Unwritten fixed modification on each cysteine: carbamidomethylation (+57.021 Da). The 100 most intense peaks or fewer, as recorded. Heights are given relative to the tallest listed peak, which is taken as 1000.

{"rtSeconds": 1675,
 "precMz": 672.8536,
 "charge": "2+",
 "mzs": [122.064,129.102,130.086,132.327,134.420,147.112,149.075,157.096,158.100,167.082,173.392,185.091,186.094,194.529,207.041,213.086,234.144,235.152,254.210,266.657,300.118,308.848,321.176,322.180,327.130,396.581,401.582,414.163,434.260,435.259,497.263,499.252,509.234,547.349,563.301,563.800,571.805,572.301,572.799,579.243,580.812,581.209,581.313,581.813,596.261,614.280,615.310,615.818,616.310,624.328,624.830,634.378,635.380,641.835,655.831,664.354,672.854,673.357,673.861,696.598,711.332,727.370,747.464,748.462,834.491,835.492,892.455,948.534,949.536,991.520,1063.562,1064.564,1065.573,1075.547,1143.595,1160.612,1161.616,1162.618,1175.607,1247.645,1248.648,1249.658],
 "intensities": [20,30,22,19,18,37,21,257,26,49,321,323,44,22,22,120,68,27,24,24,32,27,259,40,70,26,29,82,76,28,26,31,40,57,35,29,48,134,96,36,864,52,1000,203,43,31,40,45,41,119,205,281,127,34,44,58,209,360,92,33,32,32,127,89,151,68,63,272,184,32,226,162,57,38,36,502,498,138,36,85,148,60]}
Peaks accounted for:
129.10,y1-H2O
130.09,y1-NH3
147.11,y1
157.10,a2
158.10,a2 M+1
167.08,b2-H2O
185.09,b2
186.09,b2 M+1
213.09,PD internal
234.14,y2
300.12,SPD internal
321.18,y3
322.18,y3 M+1
327.13,PDN internal
414.16,SPDN internal
434.26,y4
435.26,y4 M+1
547.35,y5
571.81,y11-H2O++
572.30,y11-NH3++
572.80,y11-NH3++ M+1
580.81,y11++
581.31,y11++ M+1
581.81,y11++ M+2
614.28,PDNSIS internal
615.82,y12-NH3++
624.33,y12++
634.38,y6
635.38,y6 M+1
672.85,p++
711.33,b7
747.46,y7
748.46,y7 M+1
834.49,y8
835.49,y8 M+1
948.53,y9
949.54,y9 M+1
1063.56,y10
1064.56,y10 M+1
1065.57,y10 M+2
1143.60,y11-NH3
1160.61,y11
1161.62,y11 M+1
1162.62,y11 M+2
1247.65,y12
Sequences that fit: {"PSPDNSISLISSK": "high, 99%"}
PTMs: none; Monoisotopic mass: 1343.6933 Da; Explained intensity: 77%; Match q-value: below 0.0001; Protein match: Periplasmic oligopeptide-binding protein (oppA, A0A0D8FXN5); Residues: 593-605; Termini: one end was not made by the enzyme; Residues the ladder does not order: none

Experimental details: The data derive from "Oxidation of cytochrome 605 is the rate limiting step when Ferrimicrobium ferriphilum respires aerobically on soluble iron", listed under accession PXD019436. The sample was sourced from Ferrimicrobium acidiphilum DSM 19497. The sample was digested using trypsin. The instrument in this experiment was Orbitrap Fusion; ions were fragmented by HCD.